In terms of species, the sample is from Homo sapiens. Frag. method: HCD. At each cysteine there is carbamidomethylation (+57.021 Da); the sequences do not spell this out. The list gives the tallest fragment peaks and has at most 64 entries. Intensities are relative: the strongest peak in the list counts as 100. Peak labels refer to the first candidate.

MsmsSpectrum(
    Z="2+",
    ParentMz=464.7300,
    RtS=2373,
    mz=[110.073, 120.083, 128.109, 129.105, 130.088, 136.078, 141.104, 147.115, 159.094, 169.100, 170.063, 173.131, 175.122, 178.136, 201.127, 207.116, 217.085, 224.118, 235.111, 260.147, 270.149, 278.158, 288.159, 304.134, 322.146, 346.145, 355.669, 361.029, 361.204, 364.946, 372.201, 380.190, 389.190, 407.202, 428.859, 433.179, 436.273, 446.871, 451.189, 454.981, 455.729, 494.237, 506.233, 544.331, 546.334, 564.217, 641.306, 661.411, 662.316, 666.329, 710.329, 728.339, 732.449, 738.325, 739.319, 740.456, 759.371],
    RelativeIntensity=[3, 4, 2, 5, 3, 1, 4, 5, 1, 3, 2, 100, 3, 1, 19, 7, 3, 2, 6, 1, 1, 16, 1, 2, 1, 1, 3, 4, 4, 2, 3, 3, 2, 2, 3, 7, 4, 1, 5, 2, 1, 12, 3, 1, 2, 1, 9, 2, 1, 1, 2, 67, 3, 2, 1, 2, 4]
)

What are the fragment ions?
120.08  imm F
129.11  y1-H2O
130.09  y1-NH3
147.12  y1
173.13  a2
201.13  b2
207.12  int SF-CO
217.09  int SE
235.11  int SF
260.15  y2-H2O
270.15  b3-H2O
278.16  y2
288.16  b3
304.13  int SFS-H2O
322.15  int SFS
355.67  y6-H2O^2+
389.19  y3-H2O
407.20  y3
451.19  int SFSE
455.73  parent-H2O^2+
494.24  y4
641.31  y5
710.33  y6-H2O
728.34  y6

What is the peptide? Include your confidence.
1) SLSFSEMK (prob. 0.99)

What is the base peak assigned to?
You are looking at a2 at m/z 173.131, which corresponds to the first 2 residues (SL), charge 1+, minus CO.